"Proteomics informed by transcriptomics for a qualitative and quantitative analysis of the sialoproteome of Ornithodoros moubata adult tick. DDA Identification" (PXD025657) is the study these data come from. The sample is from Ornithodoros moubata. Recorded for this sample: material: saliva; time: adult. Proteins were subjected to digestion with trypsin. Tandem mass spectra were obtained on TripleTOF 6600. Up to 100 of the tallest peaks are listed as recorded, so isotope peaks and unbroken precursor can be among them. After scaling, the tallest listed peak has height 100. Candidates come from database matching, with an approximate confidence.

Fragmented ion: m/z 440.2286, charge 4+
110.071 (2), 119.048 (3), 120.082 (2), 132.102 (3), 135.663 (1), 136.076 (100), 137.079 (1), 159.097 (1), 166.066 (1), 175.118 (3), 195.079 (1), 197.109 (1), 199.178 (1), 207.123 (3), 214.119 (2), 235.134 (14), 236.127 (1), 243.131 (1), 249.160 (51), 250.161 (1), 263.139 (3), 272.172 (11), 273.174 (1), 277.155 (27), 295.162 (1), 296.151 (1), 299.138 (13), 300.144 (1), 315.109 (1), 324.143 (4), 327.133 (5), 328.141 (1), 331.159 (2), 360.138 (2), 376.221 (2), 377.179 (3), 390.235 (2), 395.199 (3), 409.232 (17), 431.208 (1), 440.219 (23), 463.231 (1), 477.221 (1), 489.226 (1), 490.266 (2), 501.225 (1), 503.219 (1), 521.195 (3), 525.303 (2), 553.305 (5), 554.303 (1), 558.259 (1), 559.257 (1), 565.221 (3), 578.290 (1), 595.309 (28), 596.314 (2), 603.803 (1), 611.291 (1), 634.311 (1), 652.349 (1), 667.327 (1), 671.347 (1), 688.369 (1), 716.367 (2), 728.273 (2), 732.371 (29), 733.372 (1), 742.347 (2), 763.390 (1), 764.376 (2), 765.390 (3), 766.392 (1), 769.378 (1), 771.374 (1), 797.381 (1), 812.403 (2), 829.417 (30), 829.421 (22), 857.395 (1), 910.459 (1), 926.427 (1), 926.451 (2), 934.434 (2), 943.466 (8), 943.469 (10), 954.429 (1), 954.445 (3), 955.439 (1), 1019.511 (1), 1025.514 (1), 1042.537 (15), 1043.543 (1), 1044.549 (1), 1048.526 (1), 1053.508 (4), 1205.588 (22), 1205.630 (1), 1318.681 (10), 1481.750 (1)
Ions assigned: y_1 +R (175.118); y_2 +P (272.172); y_3 +H (409.232); y_4 +W (595.309); y_5 +H (732.371); y_6 +P (829.421); y_7 +N (943.466); y_8 +V (1042.537); y_9 +Y (1205.588); y_10 +L (1318.681); y_11 +Y (1481.750); b_2 +LY (277.155); b_4 +YL (553.305); b_5 +Y (716.367); y_4-NH3 (578.290); y_6-NH3 (812.403); y_8-NH3 (1025.514); a_2 (249.160); a_5 (688.369); internal VN (214.119); internal YV (263.139); internal YY-CO (299.138); internal YY (327.133); internal LYV (376.221); internal YYL (440.219); internal LYVN (490.266); internal PHWH (558.259); Imm-H (110.071); Imm-Y (136.076); Imm-Y iso1 (137.079); a_2 iso1 (250.161); y_2 iso1 (273.174); internal YY-CO iso1 (300.144); b_4 iso1 (554.303); y_4 iso1 (596.314); y_5 iso1 (733.372); y_8 iso1 (1043.543)
First choice: LYYLYVNPHWHPR
Probability: 99%
Modifications: none
Molecular formula: C87H116N22O18
Monoisotopic mass: 1756.8838 Da
Precursor error: +0.9 ppm
Explained intensity: 73%
Protein: Heme lipoprotein (A0A1Z5LBS2)
Protein positions: 292-304
Protein's organism: Ornithodoros moubata
Precursor neutral mass: 1756.885 Da